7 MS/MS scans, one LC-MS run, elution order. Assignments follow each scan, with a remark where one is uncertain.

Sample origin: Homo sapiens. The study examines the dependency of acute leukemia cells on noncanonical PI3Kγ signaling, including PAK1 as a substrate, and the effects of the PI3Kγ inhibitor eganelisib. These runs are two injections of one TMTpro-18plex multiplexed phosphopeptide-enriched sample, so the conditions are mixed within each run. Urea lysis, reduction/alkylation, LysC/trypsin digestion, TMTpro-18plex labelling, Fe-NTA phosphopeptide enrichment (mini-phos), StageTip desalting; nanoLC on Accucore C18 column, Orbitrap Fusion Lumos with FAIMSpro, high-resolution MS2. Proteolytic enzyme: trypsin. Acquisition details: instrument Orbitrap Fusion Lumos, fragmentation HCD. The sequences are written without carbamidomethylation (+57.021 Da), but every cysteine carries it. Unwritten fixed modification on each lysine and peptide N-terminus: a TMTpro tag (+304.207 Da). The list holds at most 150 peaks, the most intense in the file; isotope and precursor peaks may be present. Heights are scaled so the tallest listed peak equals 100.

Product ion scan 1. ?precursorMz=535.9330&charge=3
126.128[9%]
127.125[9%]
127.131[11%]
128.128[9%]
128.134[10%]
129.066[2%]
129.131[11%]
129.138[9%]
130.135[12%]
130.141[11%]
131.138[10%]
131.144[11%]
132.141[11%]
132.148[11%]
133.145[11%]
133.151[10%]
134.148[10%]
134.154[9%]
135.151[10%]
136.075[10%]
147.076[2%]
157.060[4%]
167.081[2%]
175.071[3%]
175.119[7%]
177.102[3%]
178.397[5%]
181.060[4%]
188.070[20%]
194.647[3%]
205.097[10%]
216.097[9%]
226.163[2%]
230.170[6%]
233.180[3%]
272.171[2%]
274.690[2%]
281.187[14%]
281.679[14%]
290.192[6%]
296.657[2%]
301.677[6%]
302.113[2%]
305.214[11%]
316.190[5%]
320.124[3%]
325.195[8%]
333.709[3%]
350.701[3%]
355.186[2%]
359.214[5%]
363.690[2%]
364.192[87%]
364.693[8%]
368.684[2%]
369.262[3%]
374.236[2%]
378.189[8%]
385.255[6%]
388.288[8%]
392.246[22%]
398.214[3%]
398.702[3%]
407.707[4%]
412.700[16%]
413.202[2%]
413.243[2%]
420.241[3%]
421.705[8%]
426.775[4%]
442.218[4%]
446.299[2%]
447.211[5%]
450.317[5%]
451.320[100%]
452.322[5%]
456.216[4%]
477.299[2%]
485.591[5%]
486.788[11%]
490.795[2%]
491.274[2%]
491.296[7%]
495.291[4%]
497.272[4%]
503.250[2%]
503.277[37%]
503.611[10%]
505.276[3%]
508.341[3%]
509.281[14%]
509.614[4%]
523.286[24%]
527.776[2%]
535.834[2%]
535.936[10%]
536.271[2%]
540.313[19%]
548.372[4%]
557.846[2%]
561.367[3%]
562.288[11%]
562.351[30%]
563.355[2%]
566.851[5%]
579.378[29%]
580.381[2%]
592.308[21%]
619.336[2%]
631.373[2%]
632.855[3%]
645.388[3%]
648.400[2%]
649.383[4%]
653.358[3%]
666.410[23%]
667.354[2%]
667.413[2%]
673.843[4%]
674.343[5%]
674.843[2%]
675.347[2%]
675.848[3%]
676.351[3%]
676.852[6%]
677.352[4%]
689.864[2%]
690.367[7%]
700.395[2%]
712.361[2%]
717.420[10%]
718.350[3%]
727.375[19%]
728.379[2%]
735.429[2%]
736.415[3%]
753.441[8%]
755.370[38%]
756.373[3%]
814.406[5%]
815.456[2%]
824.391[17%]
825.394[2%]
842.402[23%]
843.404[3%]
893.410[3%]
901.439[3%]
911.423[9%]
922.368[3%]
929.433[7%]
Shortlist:
#1 SMS[Phospho]YSSQK (99%)
Ion assignments: 451.320 y1 +K, 226.163 y1^2+, 579.378 y2 +Q, 290.192 y2^2+, 666.410 y3 +S, 333.709 y3^2+, 753.441 y4 +S, 392.246 b1 +S, 523.286 b2 +M, 561.367 y2-18, 562.351 y2-17, 281.679 y2-17^2+, 648.400 y3-18, 649.383 y3-17, 325.195 y3-17^2+, 735.429 y4-18, 736.415 y4-17, 505.276 b2-18, 592.308 b3-98, 755.370 b4-98, 842.402 b5-98, 922.368 b5-18, 929.433 b6-98, 495.291 a2, 503.277 p-98^3+, 535.936 p^3+, 147.076 SS-28 internal, 157.060 SS-18 internal, 175.071 SS internal, 216.097 SQ internal, 136.075 Y immonium, 305.214 whole tag, 126.128 reporter, 127.125 reporter, 127.131 reporter, 128.128 reporter, 128.134 reporter, 129.131 reporter, 129.138 reporter, 130.135 reporter, 130.141 reporter, 131.138 reporter, 131.144 reporter, 132.141 reporter, 132.148 reporter, 133.145 reporter, 133.151 reporter, 134.148 reporter, 134.154 reporter, 135.151 reporter, 452.322 y1 13C, 503.611 p-98^3+ 13C, 536.271 p^3+ 13C, 563.355 y2-17 13C, 580.381 y2 13C, 667.413 y3 13C, 756.373 b4-98 13C, 843.404 b5-98 13C

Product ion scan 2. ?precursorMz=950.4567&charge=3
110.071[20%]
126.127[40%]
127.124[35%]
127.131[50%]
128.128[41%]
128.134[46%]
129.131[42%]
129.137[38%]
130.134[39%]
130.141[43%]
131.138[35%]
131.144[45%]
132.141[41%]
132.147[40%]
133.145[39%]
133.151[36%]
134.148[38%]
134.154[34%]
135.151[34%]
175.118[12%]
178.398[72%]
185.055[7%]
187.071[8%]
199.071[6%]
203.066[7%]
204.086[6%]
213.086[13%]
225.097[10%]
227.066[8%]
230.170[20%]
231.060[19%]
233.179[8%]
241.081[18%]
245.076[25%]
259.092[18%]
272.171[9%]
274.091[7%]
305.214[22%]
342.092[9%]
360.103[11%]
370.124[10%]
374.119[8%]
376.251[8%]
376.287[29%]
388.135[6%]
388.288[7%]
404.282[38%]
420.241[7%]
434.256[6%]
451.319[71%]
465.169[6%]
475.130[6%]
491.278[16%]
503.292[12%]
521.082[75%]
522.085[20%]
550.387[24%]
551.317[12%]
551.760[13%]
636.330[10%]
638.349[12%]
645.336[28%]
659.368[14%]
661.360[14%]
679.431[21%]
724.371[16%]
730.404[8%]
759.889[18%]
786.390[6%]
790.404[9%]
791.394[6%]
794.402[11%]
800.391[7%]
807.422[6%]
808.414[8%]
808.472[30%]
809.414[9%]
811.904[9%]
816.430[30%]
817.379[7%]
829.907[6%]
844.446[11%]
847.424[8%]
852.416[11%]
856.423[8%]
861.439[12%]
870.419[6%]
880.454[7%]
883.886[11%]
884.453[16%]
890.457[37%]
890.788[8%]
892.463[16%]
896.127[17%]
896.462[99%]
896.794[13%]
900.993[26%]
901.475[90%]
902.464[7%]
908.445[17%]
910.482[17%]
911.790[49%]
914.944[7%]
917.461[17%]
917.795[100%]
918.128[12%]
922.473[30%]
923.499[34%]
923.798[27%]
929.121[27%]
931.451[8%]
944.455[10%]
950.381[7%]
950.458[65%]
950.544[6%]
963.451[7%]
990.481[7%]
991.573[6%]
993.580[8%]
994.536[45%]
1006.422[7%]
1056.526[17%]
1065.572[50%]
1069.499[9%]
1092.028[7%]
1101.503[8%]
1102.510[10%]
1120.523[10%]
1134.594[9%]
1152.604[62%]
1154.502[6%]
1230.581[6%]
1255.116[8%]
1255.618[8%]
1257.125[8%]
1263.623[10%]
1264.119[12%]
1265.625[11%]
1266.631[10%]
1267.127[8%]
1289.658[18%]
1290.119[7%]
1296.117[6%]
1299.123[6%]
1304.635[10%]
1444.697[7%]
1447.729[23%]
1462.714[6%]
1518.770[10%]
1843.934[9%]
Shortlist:
#1 VM[Oxidation]SS[Phospho]SNPDLAGTHSAADEEVK (65%)
#2 VM[Oxidation]SSS[Phospho]NPDLAGTHSAADEEVK (30%)
Ion assignments under the best match: 451.319 y1 +K, 550.387 y2 +V, 679.431 y3 +E, 808.472 y4 +E, 923.499 y5 +D, 994.536 y6 +A, 1065.572 y7 +A, 1152.604 y8 +S, 1289.658 y9 +H, 645.336 y9^2+, 1447.729 y11 +GT, 724.371 y11^2+, 1518.770 y12 +A, 759.889 y12^2+, 816.430 y13^2+ +L, 1843.934 y15 +PD, 922.473 y15^2+, 404.282 b1 +V, 551.317 b2 +M[Oxidation], 638.349 b3 +S, 1006.422 b6 +S[Phospho]SN, 1134.594 y8-18, 636.330 y9-18^2+, 807.422 y13-18^2+, 794.402 b5-98, 908.445 b6-98, 1120.523 b8-98, 1154.502 b8-64, 1304.635 b10-98, 1462.714 b12-98, 800.391 b13-98^2+, 883.886 b14-18^2+, 914.944 b16-98^2+, 1101.503 b19-98^2+, 376.287 a1, 917.795 p-98^3+, 929.121 p-64^3+, 944.455 p-18^3+, 950.458 p^3+, 187.071 AD internal, 213.086 PD internal, 225.097 HS internal, 227.066 DE-18 internal, 241.081 EE-18 internal, 245.076 DE internal, 259.092 EE internal, 374.119 DEE internal, 110.071 H immonium, 305.214 whole tag, 126.127 reporter, 127.124 reporter, 127.131 reporter, 128.128 reporter, 128.134 reporter, 129.131 reporter, 129.137 reporter, 130.134 reporter, 130.141 reporter, 131.138 reporter, 131.144 reporter, 132.141 reporter, 132.147 reporter, 133.145 reporter, 133.151 reporter, 134.148 reporter, 134.154 reporter, 135.151 reporter, 918.128 p-98^3+ 13C

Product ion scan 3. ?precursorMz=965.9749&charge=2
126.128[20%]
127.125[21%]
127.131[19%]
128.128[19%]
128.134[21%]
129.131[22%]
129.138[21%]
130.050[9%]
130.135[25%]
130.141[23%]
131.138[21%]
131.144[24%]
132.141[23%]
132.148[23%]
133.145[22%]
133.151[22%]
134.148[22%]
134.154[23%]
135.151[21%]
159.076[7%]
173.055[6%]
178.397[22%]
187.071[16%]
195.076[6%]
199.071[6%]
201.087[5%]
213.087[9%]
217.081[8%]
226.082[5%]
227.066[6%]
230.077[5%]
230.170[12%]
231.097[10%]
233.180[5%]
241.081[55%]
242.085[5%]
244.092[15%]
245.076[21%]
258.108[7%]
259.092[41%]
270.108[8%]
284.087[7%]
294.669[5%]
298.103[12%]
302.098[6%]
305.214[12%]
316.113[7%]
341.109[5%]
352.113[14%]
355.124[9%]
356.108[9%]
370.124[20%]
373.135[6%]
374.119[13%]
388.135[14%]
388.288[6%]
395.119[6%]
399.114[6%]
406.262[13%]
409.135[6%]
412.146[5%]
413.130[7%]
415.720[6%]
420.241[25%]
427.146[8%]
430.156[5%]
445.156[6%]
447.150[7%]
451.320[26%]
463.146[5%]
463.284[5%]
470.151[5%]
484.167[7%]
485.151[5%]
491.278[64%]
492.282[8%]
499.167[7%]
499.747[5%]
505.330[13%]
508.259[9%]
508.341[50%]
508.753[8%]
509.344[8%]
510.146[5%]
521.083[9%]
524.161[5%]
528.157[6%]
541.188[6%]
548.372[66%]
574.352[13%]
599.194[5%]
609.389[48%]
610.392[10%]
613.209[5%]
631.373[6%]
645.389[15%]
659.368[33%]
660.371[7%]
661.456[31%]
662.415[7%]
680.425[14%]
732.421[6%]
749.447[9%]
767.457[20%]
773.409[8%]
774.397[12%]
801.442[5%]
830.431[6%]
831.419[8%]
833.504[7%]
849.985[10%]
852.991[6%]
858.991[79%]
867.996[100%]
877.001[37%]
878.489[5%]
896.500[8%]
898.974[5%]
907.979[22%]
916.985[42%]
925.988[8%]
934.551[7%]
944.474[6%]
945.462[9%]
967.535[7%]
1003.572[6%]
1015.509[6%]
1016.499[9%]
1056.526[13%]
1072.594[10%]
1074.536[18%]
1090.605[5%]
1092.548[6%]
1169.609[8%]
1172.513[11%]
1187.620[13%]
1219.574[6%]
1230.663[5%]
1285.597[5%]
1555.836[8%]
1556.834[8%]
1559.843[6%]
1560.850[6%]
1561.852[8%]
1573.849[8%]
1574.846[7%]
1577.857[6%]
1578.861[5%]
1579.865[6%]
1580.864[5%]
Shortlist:
#1 TVS[Phospho]ASS[Phospho]TGDLPK (80%)
#2 TVSAS[Phospho]S[Phospho]TGDLPK (10%)
Ion assignments under the best match: 451.320 y1 +K, 548.372 y2 +P, 661.456 y3 +L, 833.504 y5 +GD, 934.551 y6 +T, 406.262 b1 +T, 505.330 b2 +V, 1003.572 y7-98, 1090.605 y8-98, 574.352 b3-98, 645.389 b4-98, 732.421 b5-98, 1172.513 b9-98, 1285.597 b10-98, 916.985 p-98^2+, 305.214 whole tag, 126.128 reporter, 127.125 reporter, 127.131 reporter, 128.128 reporter, 128.134 reporter, 129.131 reporter, 129.138 reporter, 130.135 reporter, 130.141 reporter, 131.138 reporter, 131.144 reporter, 132.141 reporter, 132.148 reporter, 133.145 reporter, 133.151 reporter, 134.148 reporter, 134.154 reporter, 135.151 reporter

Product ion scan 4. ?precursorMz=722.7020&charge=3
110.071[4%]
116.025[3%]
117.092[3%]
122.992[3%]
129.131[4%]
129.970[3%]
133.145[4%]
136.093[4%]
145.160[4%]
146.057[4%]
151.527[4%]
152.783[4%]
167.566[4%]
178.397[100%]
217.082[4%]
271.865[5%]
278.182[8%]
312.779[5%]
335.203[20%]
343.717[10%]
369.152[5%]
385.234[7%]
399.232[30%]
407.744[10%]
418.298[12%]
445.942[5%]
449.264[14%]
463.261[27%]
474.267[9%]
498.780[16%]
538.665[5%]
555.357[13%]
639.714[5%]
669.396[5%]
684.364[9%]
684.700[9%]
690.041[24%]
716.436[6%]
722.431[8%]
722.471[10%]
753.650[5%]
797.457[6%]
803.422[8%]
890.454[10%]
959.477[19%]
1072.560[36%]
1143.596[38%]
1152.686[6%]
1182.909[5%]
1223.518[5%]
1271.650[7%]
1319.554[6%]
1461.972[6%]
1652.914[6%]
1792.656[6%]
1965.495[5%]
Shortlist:
#1 LHNQQALS[Phospho]SSIEEGLR (95%)
#2 LHNQQALSS[Phospho]SIEEGLR (5%)
Ion assignments under the best match: 474.267 y4, 803.422 y7 +SIE, 890.454 y8 +S, 418.298 b1 +L, 555.357 b2 +H, 278.182 b2^2+, 669.396 b3 +N, 335.203 b3^2+, 797.457 b4 +Q, 399.232 b4^2+, 463.261 b5^2+ +Q, 498.780 b6^2+ +A, 136.093 y2-17^2+, 959.477 y9-98, 1072.560 y10-98, 1143.596 y11-98, 1271.650 y12-98, 690.041 p-98^3+, 110.071 H immonium, 129.131 reporter, 133.145 reporter

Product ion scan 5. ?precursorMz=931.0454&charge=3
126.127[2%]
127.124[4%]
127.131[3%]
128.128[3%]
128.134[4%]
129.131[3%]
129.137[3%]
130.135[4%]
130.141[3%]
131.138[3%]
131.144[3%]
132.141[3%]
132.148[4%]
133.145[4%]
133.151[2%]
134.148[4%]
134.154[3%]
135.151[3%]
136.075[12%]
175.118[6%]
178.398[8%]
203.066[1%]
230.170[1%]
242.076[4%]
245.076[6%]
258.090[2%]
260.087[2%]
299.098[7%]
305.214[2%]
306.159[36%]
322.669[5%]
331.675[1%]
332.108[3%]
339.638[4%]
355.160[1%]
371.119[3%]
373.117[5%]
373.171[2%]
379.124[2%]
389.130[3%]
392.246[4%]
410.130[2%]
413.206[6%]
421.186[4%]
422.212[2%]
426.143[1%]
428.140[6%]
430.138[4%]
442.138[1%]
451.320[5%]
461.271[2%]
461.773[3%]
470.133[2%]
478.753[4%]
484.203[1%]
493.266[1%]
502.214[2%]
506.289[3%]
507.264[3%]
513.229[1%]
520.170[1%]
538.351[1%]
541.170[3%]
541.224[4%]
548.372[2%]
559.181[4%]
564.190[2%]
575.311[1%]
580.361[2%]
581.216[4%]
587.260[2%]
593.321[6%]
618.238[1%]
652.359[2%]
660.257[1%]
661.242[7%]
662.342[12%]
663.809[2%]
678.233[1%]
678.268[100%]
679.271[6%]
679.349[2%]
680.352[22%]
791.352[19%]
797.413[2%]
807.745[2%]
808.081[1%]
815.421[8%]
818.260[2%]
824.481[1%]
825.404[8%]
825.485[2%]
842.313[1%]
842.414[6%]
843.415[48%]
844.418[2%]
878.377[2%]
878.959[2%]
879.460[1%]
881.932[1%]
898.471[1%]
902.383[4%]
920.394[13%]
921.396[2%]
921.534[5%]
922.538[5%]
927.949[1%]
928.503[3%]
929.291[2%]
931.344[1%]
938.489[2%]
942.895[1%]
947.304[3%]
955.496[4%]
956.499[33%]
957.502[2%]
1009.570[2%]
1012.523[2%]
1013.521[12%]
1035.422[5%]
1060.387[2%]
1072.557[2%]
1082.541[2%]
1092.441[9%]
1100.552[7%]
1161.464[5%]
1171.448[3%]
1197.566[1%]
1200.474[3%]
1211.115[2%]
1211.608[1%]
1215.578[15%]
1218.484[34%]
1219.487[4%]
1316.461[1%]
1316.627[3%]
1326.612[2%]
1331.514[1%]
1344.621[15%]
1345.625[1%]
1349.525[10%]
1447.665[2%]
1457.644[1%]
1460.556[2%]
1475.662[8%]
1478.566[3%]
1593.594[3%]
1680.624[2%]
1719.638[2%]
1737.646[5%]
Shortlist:
#1 SNSSYLGSDEMGS[Phospho]GDELPCDMR (99%)
Ion assignments: 175.118 y1 +R, 306.159 y2 +M, 421.186 y3 +D, 581.216 y4 +C, 678.268 y5 +P, 339.638 y5^2+, 791.352 y6 +L, 920.394 y7 +E, 1035.422 y8 +D, 1092.441 y9 +G, 1316.461 y11 +GS[Phospho], 392.246 b1 +S, 506.289 b2 +N, 593.321 b3 +S, 680.352 b4 +S, 843.415 b5 +Y, 956.499 b6 +L, 1013.521 b7 +G, 1100.552 b8 +S, 1215.578 b9 +D, 1344.621 b10 +E, 1475.662 b11 +M, 564.190 y4-17, 660.257 y5-18, 661.242 y5-17, 902.383 y7-18, 1161.464 y10-98, 1218.484 y11-98, 1349.525 y12-98, 1478.566 y13-98, 1593.594 y14-98, 1680.624 y15-98, 1737.646 y16-98, 575.311 b3-18, 662.342 b4-18, 825.404 b5-18, 938.489 b6-18, 1082.541 b8-18, 1197.566 b9-18, 1326.612 b10-18, 1457.644 b11-18, 652.359 a4, 815.421 a5, 928.503 a6, 1072.557 a8, 1316.627 a10, 1447.665 a11, 203.066 SD internal, 242.076 GSD-18 internal, 245.076 DE internal, 258.090 PC internal, 260.087 GSD internal, 332.108 SDE internal, 373.117 PCD internal, 373.171 LGSD internal, 389.130 GSDE internal, 136.075 Y immonium, 305.214 whole tag, 126.127 reporter, 127.124 reporter, 127.131 reporter, 128.128 reporter, 128.134 reporter, 129.131 reporter, 129.137 reporter, 130.135 reporter, 130.141 reporter, 131.138 reporter, 131.144 reporter, 132.141 reporter, 132.148 reporter, 133.145 reporter, 133.151 reporter, 134.148 reporter, 134.154 reporter, 135.151 reporter, 679.271 y5 13C, 844.418 b5 13C, 921.396 y7 13C, 957.502 b6 13C, 1219.487 y11-98 13C, 1345.625 b10 13C

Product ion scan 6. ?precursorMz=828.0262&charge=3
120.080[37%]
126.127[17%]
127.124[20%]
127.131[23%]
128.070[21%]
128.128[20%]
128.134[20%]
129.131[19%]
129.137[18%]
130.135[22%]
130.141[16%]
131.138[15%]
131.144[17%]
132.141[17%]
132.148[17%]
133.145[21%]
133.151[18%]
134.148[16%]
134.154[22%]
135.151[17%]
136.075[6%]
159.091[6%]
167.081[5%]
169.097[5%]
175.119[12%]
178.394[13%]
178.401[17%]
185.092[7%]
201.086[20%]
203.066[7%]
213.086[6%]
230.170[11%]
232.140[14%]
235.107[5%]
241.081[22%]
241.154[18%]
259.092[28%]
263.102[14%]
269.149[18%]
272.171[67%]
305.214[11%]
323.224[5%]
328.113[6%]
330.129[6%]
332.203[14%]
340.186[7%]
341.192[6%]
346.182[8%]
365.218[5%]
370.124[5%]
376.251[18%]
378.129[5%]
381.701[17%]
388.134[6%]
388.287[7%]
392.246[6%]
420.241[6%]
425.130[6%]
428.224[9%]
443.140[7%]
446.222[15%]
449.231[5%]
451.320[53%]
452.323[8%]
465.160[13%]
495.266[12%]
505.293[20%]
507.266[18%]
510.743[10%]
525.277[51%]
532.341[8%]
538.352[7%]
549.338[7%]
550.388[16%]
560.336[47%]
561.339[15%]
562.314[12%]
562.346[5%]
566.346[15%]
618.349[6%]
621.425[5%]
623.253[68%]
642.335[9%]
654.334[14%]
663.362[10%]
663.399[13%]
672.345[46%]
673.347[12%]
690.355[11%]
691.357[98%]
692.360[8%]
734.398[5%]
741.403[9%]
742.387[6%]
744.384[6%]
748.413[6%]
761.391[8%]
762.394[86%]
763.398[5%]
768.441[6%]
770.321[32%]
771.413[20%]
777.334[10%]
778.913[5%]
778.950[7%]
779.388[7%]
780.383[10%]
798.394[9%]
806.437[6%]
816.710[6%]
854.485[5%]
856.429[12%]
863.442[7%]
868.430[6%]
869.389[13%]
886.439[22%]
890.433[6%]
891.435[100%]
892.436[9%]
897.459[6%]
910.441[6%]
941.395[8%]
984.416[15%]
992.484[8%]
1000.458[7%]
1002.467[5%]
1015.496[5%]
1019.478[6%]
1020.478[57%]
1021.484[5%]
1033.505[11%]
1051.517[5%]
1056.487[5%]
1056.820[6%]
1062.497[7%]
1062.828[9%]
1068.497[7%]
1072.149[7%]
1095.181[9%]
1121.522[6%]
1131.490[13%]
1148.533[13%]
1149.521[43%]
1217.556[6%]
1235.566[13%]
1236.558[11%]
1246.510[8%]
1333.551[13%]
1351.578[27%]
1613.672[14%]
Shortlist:
#1 AEGEAEEESDFDVFPSS[Phospho]PR (90%)
#2 AEGEAEEESDFDVFPS[Phospho]SPR (10%)
Ion assignments under the best match: 175.119 y1 +R, 272.171 y2 +P, 623.253 y5 +PSS[Phospho], 770.321 y6 +F, 869.389 y7 +V, 984.416 y8 +D, 1131.490 y9 +F, 1246.510 y10 +D, 1333.551 y11 +S, 376.251 b1 +A, 505.293 b2 +E, 562.314 b3 +G, 691.357 b4 +E, 762.394 b5 +A, 891.435 b6 +E, 1020.478 b7 +E, 1149.521 b8 +E, 1351.578 b10 +SD, 1613.672 b12 +FD, 428.224 y4-98, 525.277 y5-98, 672.345 y6-98, 771.413 y7-98, 886.439 y8-98, 1033.505 y9-98, 1148.533 y10-98, 1235.566 y11-98, 744.384 b5-18, 1002.467 b7-18, 663.362 a4, 734.398 a5, 863.442 a6, 992.484 a7, 1121.522 a8, 167.081 PS-18 internal, 185.092 PS internal, 201.086 EA internal, 203.066 SD internal, 235.107 DF-28 internal, 241.081 EE-18 internal, 259.092 EE internal, 263.102 DF internal, 330.129 EAE internal, 370.124 EEE-18 internal, 378.129 DFD internal, 388.134 EEE internal, 465.160 SDFD internal, 120.080 F immonium, 305.214 whole tag, 126.127 reporter, 127.124 reporter, 127.131 reporter, 128.128 reporter, 128.134 reporter, 129.131 reporter, 129.137 reporter, 130.135 reporter, 130.141 reporter, 131.138 reporter, 131.144 reporter, 132.141 reporter, 132.148 reporter, 133.145 reporter, 133.151 reporter, 134.148 reporter, 134.154 reporter, 135.151 reporter, 673.347 y6-98 13C, 692.360 b4 13C, 763.398 b5 13C, 892.436 b6 13C, 1021.484 b7 13C

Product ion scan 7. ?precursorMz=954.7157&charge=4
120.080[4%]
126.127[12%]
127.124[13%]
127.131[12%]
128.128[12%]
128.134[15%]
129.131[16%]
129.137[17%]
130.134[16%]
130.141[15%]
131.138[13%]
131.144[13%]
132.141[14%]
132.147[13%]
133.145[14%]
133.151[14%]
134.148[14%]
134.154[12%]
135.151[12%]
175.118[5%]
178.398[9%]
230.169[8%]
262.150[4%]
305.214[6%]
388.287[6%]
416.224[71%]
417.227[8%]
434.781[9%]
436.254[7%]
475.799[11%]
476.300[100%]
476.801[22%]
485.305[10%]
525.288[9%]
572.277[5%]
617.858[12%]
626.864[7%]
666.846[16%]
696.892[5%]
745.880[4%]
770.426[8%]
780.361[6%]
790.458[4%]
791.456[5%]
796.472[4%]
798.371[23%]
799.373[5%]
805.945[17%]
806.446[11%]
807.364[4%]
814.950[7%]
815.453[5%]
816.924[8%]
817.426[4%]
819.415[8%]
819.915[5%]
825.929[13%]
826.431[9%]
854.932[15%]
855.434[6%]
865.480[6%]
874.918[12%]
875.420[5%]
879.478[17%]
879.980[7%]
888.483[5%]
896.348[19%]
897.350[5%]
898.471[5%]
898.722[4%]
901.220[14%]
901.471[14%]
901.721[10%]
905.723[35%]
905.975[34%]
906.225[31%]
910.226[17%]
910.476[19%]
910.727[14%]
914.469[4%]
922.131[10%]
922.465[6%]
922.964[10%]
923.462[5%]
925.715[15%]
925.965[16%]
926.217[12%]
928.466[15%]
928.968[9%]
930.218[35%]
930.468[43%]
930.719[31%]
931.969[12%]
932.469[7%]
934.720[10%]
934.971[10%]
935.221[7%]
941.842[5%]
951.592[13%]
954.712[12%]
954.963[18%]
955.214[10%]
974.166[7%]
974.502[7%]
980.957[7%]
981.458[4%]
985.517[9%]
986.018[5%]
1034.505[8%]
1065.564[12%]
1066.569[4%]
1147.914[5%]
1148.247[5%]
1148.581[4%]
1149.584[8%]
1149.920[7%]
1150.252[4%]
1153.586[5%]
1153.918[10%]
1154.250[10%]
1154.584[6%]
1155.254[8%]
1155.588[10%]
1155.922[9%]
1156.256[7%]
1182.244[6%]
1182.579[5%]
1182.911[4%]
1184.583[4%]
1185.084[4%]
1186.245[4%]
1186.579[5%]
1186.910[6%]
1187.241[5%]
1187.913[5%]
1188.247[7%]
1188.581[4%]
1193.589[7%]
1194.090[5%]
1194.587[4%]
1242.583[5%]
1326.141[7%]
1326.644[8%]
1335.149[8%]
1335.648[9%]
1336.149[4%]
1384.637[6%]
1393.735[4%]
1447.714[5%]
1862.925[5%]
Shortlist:
#1 MKT[Phospho]PADTGFAFPDWAYKPESS[Phospho]PGSR (85%)
#2 MKT[Phospho]PADTGFAFPDWAYKPES[Phospho]SPGSR (15%)
Ion assignments under the best match: 175.118 y1 +R, 262.150 y2 +S, 416.224 y4 +PG, 896.348 y8, 874.918 y12^2+, 980.957 y14^2+ +PD, 1242.583 y19^2+, 436.254 b1 +M, 434.781 b2^2+ +K, 525.288 b3^2+ +T[Phospho], 666.846 b6^2+ +PAD, 745.880 b8^2+ +TG, 819.415 b9^2+ +F, 854.932 b10^2+ +A, 928.466 b11^2+ +F, 1034.505 b13^2+ +PD, 974.166 b17^3+, 572.277 y6-98, 798.371 y8-98, 1393.735 y10-98, 825.929 y12-98^2+, 1862.925 y14-98, 931.969 y14-98^2+, 1193.589 y19-98^2+, 1335.149 y22-98^2+, 951.592 b3-98, 476.300 b3-98^2+, 617.858 b6-98^2+, 696.892 b8-98^2+, 770.426 b9-98^2+, 805.945 b10-98^2+, 879.478 b11-98^2+, 985.517 b13-98^2+, 930.218 p-98^4+, 954.712 p^4+, 1065.564 PDWAYK internal, 120.080 F immonium, 305.214 whole tag, 126.127 reporter, 127.124 reporter, 127.131 reporter, 128.128 reporter, 128.134 reporter, 129.131 reporter, 129.137 reporter, 130.134 reporter, 130.141 reporter, 131.138 reporter, 131.144 reporter, 132.141 reporter, 132.147 reporter, 133.145 reporter, 133.151 reporter, 134.148 reporter, 134.154 reporter, 135.151 reporter, 417.227 y4 13C, 476.801 b3-98^2+ 13C, 799.373 y8-98 13C, 806.446 b10-98^2+ 13C, 819.915 b9^2+ 13C, 826.431 y12-98^2+ 13C, 855.434 b10^2+ 13C, 875.420 y12^2+ 13C, 879.980 b11-98^2+ 13C, 897.350 y8 13C, 928.968 b11^2+ 13C, 930.468 p-98^4+ 13C, 930.719 p-98^4+ 13C2, 932.469 y14-98^2+ 13C, 954.963 p^4+ 13C, 955.214 p^4+ 13C2, 974.502 b17^3+ 13C, 981.458 y14^2+ 13C, 986.018 b13-98^2+ 13C, 1066.569 PDWAYK internal 13C, 1194.090 y19-98^2+ 13C, 1194.587 y19-98^2+ 13C2, 1335.648 y22-98^2+ 13C, 1336.149 y22-98^2+ 13C2